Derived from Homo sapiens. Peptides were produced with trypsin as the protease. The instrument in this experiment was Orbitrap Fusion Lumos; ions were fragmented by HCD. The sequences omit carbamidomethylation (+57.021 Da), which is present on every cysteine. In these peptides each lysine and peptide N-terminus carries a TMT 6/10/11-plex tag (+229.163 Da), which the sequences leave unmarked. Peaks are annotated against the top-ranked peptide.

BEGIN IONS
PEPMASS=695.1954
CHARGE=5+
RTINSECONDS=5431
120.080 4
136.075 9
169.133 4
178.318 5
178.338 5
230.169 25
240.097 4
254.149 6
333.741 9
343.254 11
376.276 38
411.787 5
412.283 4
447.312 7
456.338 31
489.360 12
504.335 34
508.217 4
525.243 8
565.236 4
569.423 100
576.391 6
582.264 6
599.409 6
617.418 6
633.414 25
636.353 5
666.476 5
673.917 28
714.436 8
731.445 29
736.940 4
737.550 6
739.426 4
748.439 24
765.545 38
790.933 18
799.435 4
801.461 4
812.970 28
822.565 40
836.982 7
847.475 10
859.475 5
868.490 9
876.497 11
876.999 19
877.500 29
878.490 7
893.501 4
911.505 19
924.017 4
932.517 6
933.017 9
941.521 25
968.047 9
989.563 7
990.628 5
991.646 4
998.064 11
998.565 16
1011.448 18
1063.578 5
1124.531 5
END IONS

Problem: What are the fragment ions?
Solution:
Y immonium 136.075
cleaved tag 230.169
PVG internal 254.149
b1+ 343.254
y1+ 376.276
b2+ 456.338
y2+ 489.360
PAGGNQ internal 525.243
b3+ 569.423
y3+ 576.391
KLQ internal 599.409
y4+ 633.414
YDK internal 636.353
b4+ 666.476
DKLQ internal 714.436
a5+ 737.550
y5+ 748.439
b5+ 765.545
y10++ 812.970
b6+ 822.565
y6-NH3+ 859.475
y11-NH3++ 868.490
y6+ 876.497
y11++ 876.999
y11++ 13C 877.500
y12-H2O++ 932.517
y12-H2O++ 13C 933.017
y12++ 941.521
y13++ 998.064
y13++ 13C 998.565
y14++ 1063.578

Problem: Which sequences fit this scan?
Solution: LILPVGPAGGNQMLEQYDKLQDGSIK
Certainty: 99%
Next best: none
Probable second peptide in the scan: SFTSEDDLVKLQILNLGAK/4 at m/z 695.41, with y2+ 447.312, y3+ 504.335, y4+ 617.418, b7+ 1011.448, b8+ 1124.531